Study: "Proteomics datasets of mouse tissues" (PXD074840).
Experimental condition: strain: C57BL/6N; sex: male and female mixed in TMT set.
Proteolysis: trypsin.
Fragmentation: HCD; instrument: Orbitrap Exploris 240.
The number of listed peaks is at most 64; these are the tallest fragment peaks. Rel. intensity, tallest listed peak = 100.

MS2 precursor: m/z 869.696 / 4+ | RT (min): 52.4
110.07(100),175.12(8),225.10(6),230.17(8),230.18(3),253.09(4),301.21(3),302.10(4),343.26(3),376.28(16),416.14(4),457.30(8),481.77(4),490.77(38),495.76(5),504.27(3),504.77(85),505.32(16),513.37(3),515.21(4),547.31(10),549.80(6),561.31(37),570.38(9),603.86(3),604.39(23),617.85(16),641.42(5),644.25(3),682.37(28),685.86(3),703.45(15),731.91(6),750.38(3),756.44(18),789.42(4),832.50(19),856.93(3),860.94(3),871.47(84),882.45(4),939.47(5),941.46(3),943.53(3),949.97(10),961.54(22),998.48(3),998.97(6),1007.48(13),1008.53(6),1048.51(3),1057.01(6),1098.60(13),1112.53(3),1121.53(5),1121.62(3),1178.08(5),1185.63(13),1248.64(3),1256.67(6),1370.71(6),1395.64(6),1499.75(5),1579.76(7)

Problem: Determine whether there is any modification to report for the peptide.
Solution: Yes, it has a TMT 6/10/11-plex tag on the N-terminus, deamidation on N13 and a TMT 6/10/11-plex tag on K28.

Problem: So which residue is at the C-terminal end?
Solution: Lysine, i.e. K.

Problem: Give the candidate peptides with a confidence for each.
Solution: [+229.1629]-AGVLADDHLIEVN[+0.9840]GENVENASHEEVVEK[+229.1629] (99%)

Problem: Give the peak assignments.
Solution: 110.07 -> immonium H | 225.10 -> internal-SH | 230.17 -> tag ion | 253.09 -> internal-DH | 301.21 -> b1 | 302.10 -> internal-ADD | 376.28 -> y1 | 416.14 -> internal-N[+0.9840]GEN | 457.30 -> b3 | 495.76 -> b8-H2O^2 | 504.77 -> b8^2 | 505.32 -> y2 | 549.80 -> y7^2 | 561.31 -> b9^2 | 570.38 -> b4 | 604.39 -> y3 | 617.85 -> b10^2 | 641.42 -> b5 | 682.37 -> b11^2 | 685.86 -> y10^2 | 703.45 -> y4 | 731.91 -> b12^2 | 750.38 -> y11^2 | 756.44 -> b6 | 789.42 -> b13^2 | 832.50 -> y5 | 856.93 -> y13^2 | 871.47 -> b7 | 882.45 -> b15^2 | 939.47 -> b16^2 | 941.46 -> y15-NH3^2 | 943.53 -> y6-H2O | 949.97 -> y15^2 | 961.54 -> y6 | 998.48 -> y16-H2O^2 | 998.97 -> y16-NH3^2 | 1007.48 -> y16^2 | 1008.53 -> b8 | 1048.51 -> y17-NH3^2 | 1057.01 -> y17^2 | 1098.60 -> y7 | 1112.53 -> y18-H2O^2 | 1121.53 -> y18^2 | 1121.62 -> b9 | 1178.08 -> y19^2 | 1185.63 -> y8 | 1256.67 -> y9 | 1370.71 -> y10 | 1499.75 -> y11 | 1579.76 -> y27-NH3^2

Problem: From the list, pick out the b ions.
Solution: b1, b3, b4, b5, b6, b7, b8, b9, b10, b11, b12, b13, b15 and b16.

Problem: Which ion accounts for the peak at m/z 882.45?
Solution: The annotation at m/z 882.45 is b15^2, which stands for the first 15 residues (AGVLADDHLIEVNGE), charge 2+.